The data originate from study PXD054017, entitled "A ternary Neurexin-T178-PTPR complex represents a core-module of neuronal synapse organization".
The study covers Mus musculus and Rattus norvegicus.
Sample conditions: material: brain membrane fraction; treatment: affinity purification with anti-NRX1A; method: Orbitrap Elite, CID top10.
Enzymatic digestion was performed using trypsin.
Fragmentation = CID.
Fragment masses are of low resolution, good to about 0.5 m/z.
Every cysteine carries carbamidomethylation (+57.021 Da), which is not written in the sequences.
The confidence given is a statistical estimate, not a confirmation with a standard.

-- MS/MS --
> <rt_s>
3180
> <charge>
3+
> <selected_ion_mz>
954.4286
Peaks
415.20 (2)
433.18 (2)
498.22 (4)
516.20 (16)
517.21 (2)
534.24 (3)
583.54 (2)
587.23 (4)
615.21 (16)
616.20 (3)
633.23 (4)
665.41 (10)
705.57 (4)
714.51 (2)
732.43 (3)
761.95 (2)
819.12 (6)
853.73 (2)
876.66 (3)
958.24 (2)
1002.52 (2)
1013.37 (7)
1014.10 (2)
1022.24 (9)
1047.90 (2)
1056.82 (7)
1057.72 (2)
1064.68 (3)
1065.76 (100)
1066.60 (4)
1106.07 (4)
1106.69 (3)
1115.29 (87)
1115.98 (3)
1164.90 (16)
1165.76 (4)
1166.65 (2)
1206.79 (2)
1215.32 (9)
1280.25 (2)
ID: (pyro)-QSSM(ox)TVVSQYDNLEDYHSLPQHQR
Assignment confidence: firm, 99%
Mods: cyclisation to pyroglutamate on the N-terminus and oxidation on M4
Formula: C121H181N35O44S
Mass error: -2.9 ppm
Cleavages seen: 11 of 23
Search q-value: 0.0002
Protein match: Rho GTPase-activating protein 32 (Arhgap32, Q811P8)
Location: 2016-2039
Organism: Mus musculus
Neutral mass: 2860.264 Da
Labelled peaks: b4-H2O (415.20), b4 (433.18), b5-H2O (516.20), b5 (534.24), y9²⁺ (583.54), b6-H2O (615.21), b6 (633.23), y5 (665.41), y11²⁺ (705.57), b7 (732.43), y13²⁺ (819.12), y14²⁺ (876.66), y8 (1002.52), y16²⁺ (1022.24), y17²⁺ (1065.76), y18-H2O²⁺ (1106.07), y18²⁺ (1115.29), y19²⁺ (1164.90), y20²⁺ (1215.32)